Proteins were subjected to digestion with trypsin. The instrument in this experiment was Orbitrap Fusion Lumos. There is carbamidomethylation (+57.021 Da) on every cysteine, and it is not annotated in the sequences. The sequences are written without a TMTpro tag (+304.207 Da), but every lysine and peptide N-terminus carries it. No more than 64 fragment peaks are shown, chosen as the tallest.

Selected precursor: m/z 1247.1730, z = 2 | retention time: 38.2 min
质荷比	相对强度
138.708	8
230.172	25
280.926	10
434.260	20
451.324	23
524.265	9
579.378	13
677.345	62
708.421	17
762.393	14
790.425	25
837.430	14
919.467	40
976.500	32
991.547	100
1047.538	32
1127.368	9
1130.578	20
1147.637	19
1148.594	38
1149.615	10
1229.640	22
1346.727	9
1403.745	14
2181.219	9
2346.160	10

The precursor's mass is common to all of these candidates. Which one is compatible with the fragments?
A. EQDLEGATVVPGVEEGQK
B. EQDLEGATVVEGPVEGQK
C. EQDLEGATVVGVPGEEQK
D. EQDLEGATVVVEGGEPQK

Choose C, EQDLEGATVVGVPGEEQK.

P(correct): 99%
Fragment annotation: 451.324 is y1, 579.378 is y2, 708.421 is y3, 991.547 is y6, 1147.637 is y8, 434.260 is b1, 677.345 is b3, 790.425 is b4, 919.467 is b5, 976.500 is b6, 1047.538 is b7, 1148.594 is b8, 1346.727 is b10, 1403.745 is b11, 1130.578 is b8-H2O, 1229.640 is b9-H2O